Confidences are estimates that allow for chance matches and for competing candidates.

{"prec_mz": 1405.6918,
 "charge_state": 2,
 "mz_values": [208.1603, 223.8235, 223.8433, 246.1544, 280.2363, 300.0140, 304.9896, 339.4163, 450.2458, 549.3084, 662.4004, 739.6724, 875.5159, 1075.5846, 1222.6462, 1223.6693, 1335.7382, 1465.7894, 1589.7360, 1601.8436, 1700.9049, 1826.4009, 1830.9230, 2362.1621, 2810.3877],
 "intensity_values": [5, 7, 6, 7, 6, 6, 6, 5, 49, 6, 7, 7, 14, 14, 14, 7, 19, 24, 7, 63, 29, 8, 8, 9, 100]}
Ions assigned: {"246.1544": "y2", "450.2458": "y4", "549.3084": "y5", "662.4004": "y6", "875.5159": "y8", "1075.5846": "y10", "1222.6462": "y11", "1335.7382": "y12", "1601.8436": "y14", "1700.9049": "y15"}
What it could be: {"SVVDNGDFFEVHELFAENVLVGFAR": 0.90}
Mods: none; Formula: C129H188N32O39; Explained intensity: 51%; From protein: Acetyl-CoA/ propionyl-CoA carboxylase, carboxyltransferase subunit (accB, A0A060HG54); Species: Nitrososphaera viennensis; Observed mass: 2809.369 Da; Residues the ladder does not order: S1-E10, H12-E13, A16-E17, N18-V19, G22-F23, A24-R25

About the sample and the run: Source species: Nitrososphaera viennensis EN76. Biomass filtered, bead-beating lysis, TRIzol protein extraction, methanol/acetone wash, in-solution Lys-C/trypsin digestion, desalting; 0.5 µg peptides on EASY-Spray C18, label-free DDA HCD on Q Exactive Plus. Conditions of this sample: strain: EN76; material: cells; treatment: copper limitation (TETA chelator); time: 13 days; extract: TRIzol protein extract. Protease used: trypsin. Analysis was carried out on Q Exactive Plus. Note that fragments of known charge are reported as if singly charged.